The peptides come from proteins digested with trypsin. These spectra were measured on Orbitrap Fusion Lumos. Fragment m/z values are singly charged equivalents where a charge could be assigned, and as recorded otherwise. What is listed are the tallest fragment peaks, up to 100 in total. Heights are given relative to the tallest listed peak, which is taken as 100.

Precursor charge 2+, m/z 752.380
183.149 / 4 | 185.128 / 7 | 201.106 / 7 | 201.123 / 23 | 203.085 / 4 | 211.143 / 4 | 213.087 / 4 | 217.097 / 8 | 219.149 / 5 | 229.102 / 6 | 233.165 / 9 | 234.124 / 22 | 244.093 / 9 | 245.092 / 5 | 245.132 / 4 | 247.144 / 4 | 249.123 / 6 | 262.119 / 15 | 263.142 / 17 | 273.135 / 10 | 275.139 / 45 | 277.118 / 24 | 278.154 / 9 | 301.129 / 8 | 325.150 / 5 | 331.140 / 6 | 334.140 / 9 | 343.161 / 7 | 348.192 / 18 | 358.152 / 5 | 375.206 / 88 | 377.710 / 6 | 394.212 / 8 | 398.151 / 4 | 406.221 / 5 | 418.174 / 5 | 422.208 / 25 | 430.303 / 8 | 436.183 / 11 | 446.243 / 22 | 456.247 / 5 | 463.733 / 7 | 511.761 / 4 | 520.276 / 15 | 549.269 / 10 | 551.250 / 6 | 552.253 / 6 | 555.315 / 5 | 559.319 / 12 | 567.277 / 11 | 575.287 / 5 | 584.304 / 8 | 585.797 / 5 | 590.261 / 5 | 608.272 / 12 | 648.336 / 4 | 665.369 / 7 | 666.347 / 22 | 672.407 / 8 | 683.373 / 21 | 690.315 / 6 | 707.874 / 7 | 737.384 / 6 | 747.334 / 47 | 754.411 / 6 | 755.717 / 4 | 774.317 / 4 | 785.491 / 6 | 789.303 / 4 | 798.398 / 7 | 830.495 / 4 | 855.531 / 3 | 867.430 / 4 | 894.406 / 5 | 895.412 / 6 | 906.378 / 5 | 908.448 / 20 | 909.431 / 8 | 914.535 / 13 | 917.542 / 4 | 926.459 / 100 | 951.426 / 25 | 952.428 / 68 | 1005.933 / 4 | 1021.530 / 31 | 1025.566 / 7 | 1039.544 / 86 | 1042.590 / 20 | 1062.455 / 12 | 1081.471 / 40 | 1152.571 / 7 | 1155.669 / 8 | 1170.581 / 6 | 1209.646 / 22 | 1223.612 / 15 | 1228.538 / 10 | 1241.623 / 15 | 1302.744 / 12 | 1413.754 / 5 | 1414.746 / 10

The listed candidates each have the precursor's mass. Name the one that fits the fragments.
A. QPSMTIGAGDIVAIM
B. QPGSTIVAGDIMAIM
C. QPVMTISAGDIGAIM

B, QPGSTIVAGDIMAIM. Matched b and y ions stand at 3 for A, 8 for B and 3 for C.

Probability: 99%
Fragment annotation:
263.14,y2
584.30,b6
683.37,b7
754.41,b8
926.46,b10
1039.54,b11
1170.58,b12
1241.62,b13
245.13,y2-H2O
567.28,b6-NH3
665.37,b7-H2O
666.35,b7-NH3
737.38,b8-NH3
908.45,b10-H2O
909.43,b10-NH3
1021.53,b11-H2O
1152.57,b12-H2O
1223.61,b13-H2O
244.09,AGD internal
343.16,PGST internal
456.25,PGSTI internal
555.32,PGSTIV internal